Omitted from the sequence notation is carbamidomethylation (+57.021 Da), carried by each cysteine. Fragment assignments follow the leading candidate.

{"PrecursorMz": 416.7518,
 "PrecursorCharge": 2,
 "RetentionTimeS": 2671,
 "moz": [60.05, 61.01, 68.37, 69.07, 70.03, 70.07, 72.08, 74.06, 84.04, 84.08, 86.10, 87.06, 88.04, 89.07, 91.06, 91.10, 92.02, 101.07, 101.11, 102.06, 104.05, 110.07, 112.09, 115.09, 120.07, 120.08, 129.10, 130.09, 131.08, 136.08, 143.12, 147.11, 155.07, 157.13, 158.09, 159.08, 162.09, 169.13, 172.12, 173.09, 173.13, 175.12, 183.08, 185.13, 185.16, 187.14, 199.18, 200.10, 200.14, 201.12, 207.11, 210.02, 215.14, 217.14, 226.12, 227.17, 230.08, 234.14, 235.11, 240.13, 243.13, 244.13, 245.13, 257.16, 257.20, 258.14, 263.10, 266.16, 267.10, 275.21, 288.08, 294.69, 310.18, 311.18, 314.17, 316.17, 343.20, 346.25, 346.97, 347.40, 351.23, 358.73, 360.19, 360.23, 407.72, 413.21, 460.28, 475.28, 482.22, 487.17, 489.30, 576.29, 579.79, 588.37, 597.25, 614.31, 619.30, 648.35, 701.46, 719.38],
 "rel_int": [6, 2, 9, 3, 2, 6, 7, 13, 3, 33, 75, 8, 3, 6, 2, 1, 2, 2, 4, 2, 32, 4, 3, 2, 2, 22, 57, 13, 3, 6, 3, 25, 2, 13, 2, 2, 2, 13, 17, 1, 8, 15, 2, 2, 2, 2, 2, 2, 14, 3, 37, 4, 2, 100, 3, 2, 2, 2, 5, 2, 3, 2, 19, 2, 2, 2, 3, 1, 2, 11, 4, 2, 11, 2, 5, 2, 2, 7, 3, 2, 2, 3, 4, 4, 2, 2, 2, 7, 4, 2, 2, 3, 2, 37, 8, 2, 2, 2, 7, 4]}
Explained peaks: y1 +K (147.11) | y2 +K (275.21) | y3 +A (346.25) | y5 +LE (588.37) | y5²⁺ (294.69) | y6 +I (701.46) | y6²⁺ (351.23) | b2 +MI (245.13) | y1-H2O (129.10) | y1-NH3 (130.09) | y2-H2O (257.20) | a2 (217.14) | internal-IL-CO (199.18) | internal-AK (200.14) | internal-LE-CO (215.14) | internal-IL (227.17) | internal-LE (243.13) | immonium E-H2O (84.04) | immonium K-NH3 (84.08) | immonium L/I (86.10) | immonium K (101.11) | immonium E (102.06) | immonium M (104.05)
Putative IDs:
#1 MILEAKK, probable, 90%
Formula: C37H69N9O10S | Intensity explained: 56% | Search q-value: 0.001 | Taxon: Staphylococcus aureus | Observed mass: 831.489 Da | Order not fixed by the main ion series: L3-E4

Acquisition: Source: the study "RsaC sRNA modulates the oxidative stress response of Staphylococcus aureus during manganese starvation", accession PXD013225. The sample originates from Staphylococcus aureus. Sample details: material: cytoplasmic proteins; method: label-free nanoLC-MS/MS. The peptides result from digestion with trypsin.